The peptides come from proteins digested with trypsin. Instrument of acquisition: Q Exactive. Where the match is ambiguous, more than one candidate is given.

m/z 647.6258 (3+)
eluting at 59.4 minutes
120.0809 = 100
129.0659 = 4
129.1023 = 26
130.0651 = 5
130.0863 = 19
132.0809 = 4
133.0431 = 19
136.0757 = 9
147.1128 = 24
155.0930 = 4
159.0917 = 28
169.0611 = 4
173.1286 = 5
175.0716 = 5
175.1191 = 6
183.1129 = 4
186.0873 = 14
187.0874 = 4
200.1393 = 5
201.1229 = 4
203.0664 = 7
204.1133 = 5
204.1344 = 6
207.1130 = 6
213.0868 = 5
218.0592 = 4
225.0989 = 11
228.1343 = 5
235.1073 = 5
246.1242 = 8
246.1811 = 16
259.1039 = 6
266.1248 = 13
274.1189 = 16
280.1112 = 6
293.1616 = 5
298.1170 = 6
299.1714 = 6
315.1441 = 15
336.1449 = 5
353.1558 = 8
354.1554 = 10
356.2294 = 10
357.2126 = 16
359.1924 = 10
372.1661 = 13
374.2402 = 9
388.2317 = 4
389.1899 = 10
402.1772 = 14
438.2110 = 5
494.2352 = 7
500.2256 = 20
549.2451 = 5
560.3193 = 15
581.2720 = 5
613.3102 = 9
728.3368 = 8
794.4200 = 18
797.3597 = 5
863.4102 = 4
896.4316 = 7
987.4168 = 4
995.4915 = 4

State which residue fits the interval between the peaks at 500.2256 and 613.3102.
The spacing comes out at 113.0846. That corresponds to leucine or isoleucine (L/I), residue mass 113.0841.

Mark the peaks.
* 147.1128 = y1
* 246.1811 = y2
* 374.2402 = y3
* 560.3193 = y4
* 794.4200 = y6
* 235.1073 = b2
* 372.1661 = b3
* 500.2256 = b4
* 613.3102 = b5
* 728.3368 = b6
* 987.4168 = b9
* 129.1023 = y1-H2O
* 130.0863 = y1-NH3
* 356.2294 = y3-H2O
* 357.2126 = y3-NH3
* 354.1554 = b3-H2O
* 797.3597 = b7-H2O
* 207.1130 = a2
* 175.0716 = int N(+0.98)S-CO
* 200.1393 = int QV-CO
* 203.0664 = int N(+0.98)S
* 218.0592 = int GC(+57.02)
* 225.0989 = int SH
* 228.1343 = int QV
* 246.1242 = int SW-CO
* 266.1248 = int HQ
* 274.1189 = int SW
* 315.1441 = int WQ
* 353.1558 = int SHQ
* 402.1772 = int SWQ
* 494.2352 = int HQLN(+0.98)
* 549.2451 = int FSWQ
* 120.0809 = Imm-F
* 133.0431 = Imm-C(cam)
* 159.0917 = Imm-W

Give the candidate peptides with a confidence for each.
1) FSHQLN(+0.98)SDGC(+57.02)FSWQVK, 99%

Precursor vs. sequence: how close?
Compared with the calculated m/z (647.6247), the error amounts to +1.7 ppm.